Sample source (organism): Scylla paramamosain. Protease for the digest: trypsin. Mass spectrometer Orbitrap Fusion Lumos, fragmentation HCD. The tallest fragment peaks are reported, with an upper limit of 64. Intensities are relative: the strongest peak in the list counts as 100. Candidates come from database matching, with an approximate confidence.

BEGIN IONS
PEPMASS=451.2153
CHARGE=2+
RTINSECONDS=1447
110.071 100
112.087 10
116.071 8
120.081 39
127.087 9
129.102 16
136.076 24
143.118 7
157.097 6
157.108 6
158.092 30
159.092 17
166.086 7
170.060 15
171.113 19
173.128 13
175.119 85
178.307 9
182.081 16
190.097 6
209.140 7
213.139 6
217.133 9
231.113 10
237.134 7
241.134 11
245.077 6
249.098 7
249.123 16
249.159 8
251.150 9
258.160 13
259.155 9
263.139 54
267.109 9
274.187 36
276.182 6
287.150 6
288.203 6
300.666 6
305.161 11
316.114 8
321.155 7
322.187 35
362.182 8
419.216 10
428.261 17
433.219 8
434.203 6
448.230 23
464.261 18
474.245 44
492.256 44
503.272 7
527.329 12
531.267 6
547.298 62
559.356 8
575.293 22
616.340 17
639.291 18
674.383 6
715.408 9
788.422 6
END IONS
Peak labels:
| m/z | ion |
|---|---|
| 166.086 | y1+ |
| 263.139 | y2+ |
| 492.256 | b4+ |
| 639.291 | b5+ |
| 287.150 | b2-NH3+ |
| 474.245 | b4-H2O+ |
| 575.293 | b5-CH4SO+ |
| 276.182 | a2+ |
| 464.261 | a4+ |
| 419.216 | prec-CH4SO++ |
| 112.087 | imm(R-NH3) |
| 120.081 | imm(F) |
Likeliest peptide: RFSTM[+15.9949]PF
Probability correct: 95%
Mods: oxidation on M5 | Chemical formula: C41H60N10O11S | Theoretical neutral mass: 900.4164 Da | Backbone bonds with an ion: 3 of 6 | Protein's organism: Scylla paramamosain | Measured neutral mass: 900.416 Da | Specificity: one end was not made by the enzyme | Order not shown by the fragments: R1-T4